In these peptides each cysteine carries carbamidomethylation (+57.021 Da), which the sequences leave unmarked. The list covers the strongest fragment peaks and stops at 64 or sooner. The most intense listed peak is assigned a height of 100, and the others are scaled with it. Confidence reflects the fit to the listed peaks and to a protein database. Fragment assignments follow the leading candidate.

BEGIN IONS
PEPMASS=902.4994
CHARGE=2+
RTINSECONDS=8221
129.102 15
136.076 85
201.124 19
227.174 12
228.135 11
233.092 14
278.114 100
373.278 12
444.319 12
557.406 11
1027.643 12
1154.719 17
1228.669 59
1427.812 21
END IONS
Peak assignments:
* 373.278 = y3+
* 444.319 = y4+
* 557.406 = y5+
* 1154.719 = y10+
* 1427.812 = y13+
* 278.114 = b2+
* 129.102 = y1-H2O+
* 227.174 = int(LI)
* 228.135 = int(VQ)
* 136.076 = immonium Y
Proposed peptides:
- YNVDSAQELVQLALIK - high
Modified residues: none
Molecular formula: C81H134N20O26
Theoretical neutral mass: 1802.9778 Da
Precursor mass error: +3.6 ppm
Bond coverage: 6 of 15
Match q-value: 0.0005
Protein: Serine/threonine-protein phosphatase 2A regulatory subunit pptr-1 (pptr-1, O18178)
Species: Caenorhabditis elegans
Residues the ladder does not order: Y1-N2, D4-A6, Q7-Q11, L14-K16

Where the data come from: The sample was prepared from Caenorhabditis elegans. Young adult worms sonicated in PTS buffer; biotinylated proteins enriched on streptavidin agarose; reduced, alkylated, trypsin digested, detergent removed, C18 desalted. Conditions of this sample: material: whole animals, neuronal proteins labelled by TurboID; genotype: pan-neuronal pkc-1(A160E) gain of function; pan-neuronal TurboID; time: young adult; extract: streptavidin-enriched proteins, total peptides. The digesting enzyme was trypsin. Precursors were fragmented using HCD; instrument: Q Exactive HF.